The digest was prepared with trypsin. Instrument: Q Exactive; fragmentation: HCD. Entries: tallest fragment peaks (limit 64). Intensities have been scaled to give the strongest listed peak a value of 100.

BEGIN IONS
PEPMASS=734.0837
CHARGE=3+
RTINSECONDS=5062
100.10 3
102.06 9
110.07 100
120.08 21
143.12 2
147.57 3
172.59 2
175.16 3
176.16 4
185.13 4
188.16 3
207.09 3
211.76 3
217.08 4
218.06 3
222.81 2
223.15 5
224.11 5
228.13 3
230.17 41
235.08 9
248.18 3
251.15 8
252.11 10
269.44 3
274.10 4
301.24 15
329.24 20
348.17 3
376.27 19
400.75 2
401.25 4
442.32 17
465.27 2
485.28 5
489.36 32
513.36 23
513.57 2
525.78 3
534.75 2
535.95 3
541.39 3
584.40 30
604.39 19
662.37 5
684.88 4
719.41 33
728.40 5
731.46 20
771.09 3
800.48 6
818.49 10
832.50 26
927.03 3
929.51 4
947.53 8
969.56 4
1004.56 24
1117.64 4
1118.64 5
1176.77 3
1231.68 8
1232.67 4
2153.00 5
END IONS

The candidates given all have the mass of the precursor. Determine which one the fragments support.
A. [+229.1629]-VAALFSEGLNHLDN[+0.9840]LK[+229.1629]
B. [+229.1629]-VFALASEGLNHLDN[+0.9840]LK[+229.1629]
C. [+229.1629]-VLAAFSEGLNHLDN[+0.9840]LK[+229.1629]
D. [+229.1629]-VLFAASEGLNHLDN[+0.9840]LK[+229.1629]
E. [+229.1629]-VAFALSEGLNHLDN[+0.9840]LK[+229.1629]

Answer: C
In terms of matched b and y ions, the counts are 16 for A, 15 for B, 18 for C, 16 for D and 15 for E.

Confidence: confident, 99%
Peak assignments:
| m/z | ion |
|---|---|
| 376.27 | y1 |
| 489.36 | y2 |
| 604.39 | y3 |
| 719.41 | y4 |
| 832.50 | y5 |
| 969.56 | y6 |
| 485.28 | y6^2+ |
| 329.24 | b1 |
| 442.32 | b2 |
| 513.36 | b3 |
| 584.40 | b4 |
| 731.46 | b5 |
| 818.49 | b6 |
| 947.53 | b7 |
| 1004.56 | b8 |
| 1117.64 | b9 |
| 1231.68 | b10 |
| 684.88 | b11^2+ |
| 800.48 | b6-18 |
| 301.24 | a1 |
| 728.40 | precursor-17^3+ |
| 185.13 | int. LA |
| 217.08 | int. SE |
| 223.15 | int. HL-28 |
| 224.11 | int. NH-28 |
| 228.13 | int. LN |
| 251.15 | int. HL |
| 252.11 | int. NH |
| 274.10 | int. SEG |
| 102.06 | E immonium |
| 110.07 | H immonium |
| 120.08 | F immonium |
| 230.17 | tag ion |
| 1118.64 | b9 M+1 |